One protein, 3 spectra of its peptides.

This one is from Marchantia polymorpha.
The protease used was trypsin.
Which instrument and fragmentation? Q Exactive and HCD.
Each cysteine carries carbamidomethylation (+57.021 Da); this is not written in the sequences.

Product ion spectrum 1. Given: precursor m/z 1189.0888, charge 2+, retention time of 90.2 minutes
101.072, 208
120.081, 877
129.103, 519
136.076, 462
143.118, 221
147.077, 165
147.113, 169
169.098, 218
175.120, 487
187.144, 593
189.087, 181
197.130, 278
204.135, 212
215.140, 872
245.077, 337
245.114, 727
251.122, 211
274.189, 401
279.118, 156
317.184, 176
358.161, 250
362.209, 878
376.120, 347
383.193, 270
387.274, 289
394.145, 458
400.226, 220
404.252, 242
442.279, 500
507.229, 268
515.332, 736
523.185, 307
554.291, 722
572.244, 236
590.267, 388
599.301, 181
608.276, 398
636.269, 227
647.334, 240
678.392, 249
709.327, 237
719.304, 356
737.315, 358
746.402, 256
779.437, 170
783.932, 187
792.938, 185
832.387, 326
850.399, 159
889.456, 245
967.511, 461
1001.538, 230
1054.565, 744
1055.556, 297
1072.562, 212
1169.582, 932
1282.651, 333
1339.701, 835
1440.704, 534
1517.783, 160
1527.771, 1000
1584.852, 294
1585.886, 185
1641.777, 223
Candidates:
- TLFMDEISTGLDSSTTYQIVR | almost certain
Peaks accounted for:
y14: 1527.771
y10: 1169.582
b3: 362.209
imm. F: 120.081
b2: 215.140
y12: 1339.701
y9: 1054.565
y4: 515.332
a2: 187.144
y13: 1440.704
y1: 175.120
imm. Y: 136.076
y8: 967.511
internal FMD: 394.145
y2: 274.189
b5: 608.276
b5-H2O: 590.267
b6: 737.315
b6-H2O: 719.304
internal MDE: 376.120
internal DE: 245.077
y11: 1282.651
b7-H2O: 832.387
internal FMDE: 523.185
y3: 387.274
b2-H2O: 197.130
internal LFMD: 507.229
internal DEI: 358.161
y5: 678.392
a6: 709.327
internal FM-CO: 251.122
imm. Q: 101.072
internal ST: 189.087
y6: 779.437
b7: 850.399
internal FM: 279.118

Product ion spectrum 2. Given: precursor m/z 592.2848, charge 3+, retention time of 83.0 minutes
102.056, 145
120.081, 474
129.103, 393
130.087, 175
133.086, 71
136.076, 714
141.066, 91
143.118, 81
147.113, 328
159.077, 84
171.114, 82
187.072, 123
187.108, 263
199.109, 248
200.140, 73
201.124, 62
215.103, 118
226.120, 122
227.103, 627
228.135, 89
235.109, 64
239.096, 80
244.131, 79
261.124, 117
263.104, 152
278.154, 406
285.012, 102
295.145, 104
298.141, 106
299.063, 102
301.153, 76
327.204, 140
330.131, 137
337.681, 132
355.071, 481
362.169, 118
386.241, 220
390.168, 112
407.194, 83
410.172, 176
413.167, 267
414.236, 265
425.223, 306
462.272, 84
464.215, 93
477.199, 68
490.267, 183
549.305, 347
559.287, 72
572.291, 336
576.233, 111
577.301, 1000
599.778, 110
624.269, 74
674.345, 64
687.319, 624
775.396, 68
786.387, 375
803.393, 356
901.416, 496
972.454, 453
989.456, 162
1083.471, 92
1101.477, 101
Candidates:
- DKGIYPEADVDFFMK | almost certain
Peaks accounted for:
b5: 577.301
imm. Y: 136.076
b2-NH3: 227.103
y5: 687.319
y7: 901.416
imm. F: 120.081
y8: 972.454
y2: 278.154
y1-H2O: 129.103
y6: 786.387
b7: 803.393
a5: 549.305
y4: 572.291
y1: 147.113
y3: 425.223
internal PEAD: 413.167
b4: 414.236
internal DV-CO: 187.108
b4-NH3++: 199.109
a4: 386.241
internal DFF: 410.172
y1-NH3: 130.087
b9: 989.456
internal DF: 263.104
imm. E: 102.056
internal DVD: 330.131
b6++: 337.681
internal AD: 187.072
b2-H2O: 226.120
internal DV: 215.103
internal VDF: 362.169
y2-NH3: 261.124
internal YPE: 390.168
y10++: 599.778
internal PEA: 298.141
internal FF: 295.145
internal AD-CO: 159.077
internal KGIY: 462.272
internal GI: 171.114
internal GI-CO: 143.118
b2: 244.131
b3: 301.153
b5-H2O: 559.287
a7: 775.396
internal DVDF: 477.199
b6: 674.345
internal DF-CO: 235.109

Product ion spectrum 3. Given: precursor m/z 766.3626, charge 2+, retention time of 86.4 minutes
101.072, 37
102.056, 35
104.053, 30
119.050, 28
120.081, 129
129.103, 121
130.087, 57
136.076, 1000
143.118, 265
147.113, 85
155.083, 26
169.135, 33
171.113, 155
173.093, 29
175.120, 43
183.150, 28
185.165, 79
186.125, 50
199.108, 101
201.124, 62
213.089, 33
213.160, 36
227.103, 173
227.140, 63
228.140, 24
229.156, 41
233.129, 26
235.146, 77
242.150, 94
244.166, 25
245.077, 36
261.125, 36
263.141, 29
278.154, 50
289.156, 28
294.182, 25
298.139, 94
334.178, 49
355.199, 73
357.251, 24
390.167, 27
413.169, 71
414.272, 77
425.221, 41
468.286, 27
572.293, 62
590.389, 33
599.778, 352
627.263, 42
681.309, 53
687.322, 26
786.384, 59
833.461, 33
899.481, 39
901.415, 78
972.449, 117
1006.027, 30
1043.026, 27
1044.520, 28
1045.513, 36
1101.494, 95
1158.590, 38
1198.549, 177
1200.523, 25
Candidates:
- GIYPEADVDFFMK | almost certain
Peaks accounted for:
imm. Y: 136.076
y10++: 599.778
a2: 143.118
y10: 1198.549
internal PE: 227.103
b2: 171.113
imm. F: 120.081
y1-H2O: 129.103
y8: 972.449
internal PE-CO: 199.108
y9: 1101.494
internal PEA: 298.139
y1: 147.113
y7: 901.415
internal PEAD: 413.169
y4: 572.293
y6: 786.384
y1-NH3: 130.087
y11++: 681.309
y2: 278.154
b3: 334.178
internal PEADVD: 627.263
y3: 425.221
y2-NH3: 261.125
imm. E: 102.056
imm. M: 104.053
internal YPE: 390.167
y5: 687.322

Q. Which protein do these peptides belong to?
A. ABC transporter domain-containing protein (AXG93_673s1320, A0A176WKS9).

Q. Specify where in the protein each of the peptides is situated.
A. DKGIYPEADVDFFMK (299-313), GIYPEADVDFFMK (301-313), TLFMDEISTGLDSSTTYQIVR (371-391).

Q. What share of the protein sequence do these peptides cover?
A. The sequence coverage is 36 of 1498 residues, equal to 2%.